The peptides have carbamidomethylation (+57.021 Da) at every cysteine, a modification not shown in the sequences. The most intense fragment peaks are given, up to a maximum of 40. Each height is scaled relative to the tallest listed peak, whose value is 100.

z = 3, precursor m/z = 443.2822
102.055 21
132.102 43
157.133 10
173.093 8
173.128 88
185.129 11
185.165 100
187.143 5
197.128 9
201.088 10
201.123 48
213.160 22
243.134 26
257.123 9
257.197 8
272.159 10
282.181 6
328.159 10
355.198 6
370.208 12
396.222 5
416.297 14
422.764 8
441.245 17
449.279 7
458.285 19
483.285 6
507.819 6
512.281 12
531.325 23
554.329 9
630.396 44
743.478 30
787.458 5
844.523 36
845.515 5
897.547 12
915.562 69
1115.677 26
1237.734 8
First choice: LVTVATLVDRLK
Est. probability: 99%
Calculated monoisotopic mass: 1326.8235 Da
Precursor mass error: +1.0 ppm
Matched intensity: 69%
Bonds covered: 8 of 11
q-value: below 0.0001
Protein match: 40S ribosomal protein S25 (SMACR_08177, A0A8S8ZLJ5)
Position in protein: 47-58
Protein's organism: Sordaria macrospora
Measured neutral mass: 1326.825 Da
Explained peaks: 416.297 y3; 531.325 y4; 630.396 y5; 743.478 y6; 844.523 y7; 422.764 y7++; 915.562 y8; 458.285 y8++; 507.819 y9++; 1115.677 y10; 213.160 b2; 897.547 y8-H2O; 449.279 y8-H2O++; 185.165 a2; 173.093 int(AT); 173.128 int(VT-CO); 201.123 int(VT); 272.159 int(TVA)

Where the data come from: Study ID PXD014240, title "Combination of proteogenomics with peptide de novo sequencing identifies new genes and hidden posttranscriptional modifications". The analysed material came from Sordaria macrospora. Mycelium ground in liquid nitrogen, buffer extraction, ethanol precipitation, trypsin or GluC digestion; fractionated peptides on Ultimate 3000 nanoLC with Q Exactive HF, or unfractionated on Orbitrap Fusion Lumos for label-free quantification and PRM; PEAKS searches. Sample details: strain: R19027 (wild type); genotype: wild type; genome: PRJNA391581; material: mycelium; time: 7 days; medium: BMM liquid medium; method: trypsin digestion, pH 8. Enzyme used for proteolysis: trypsin.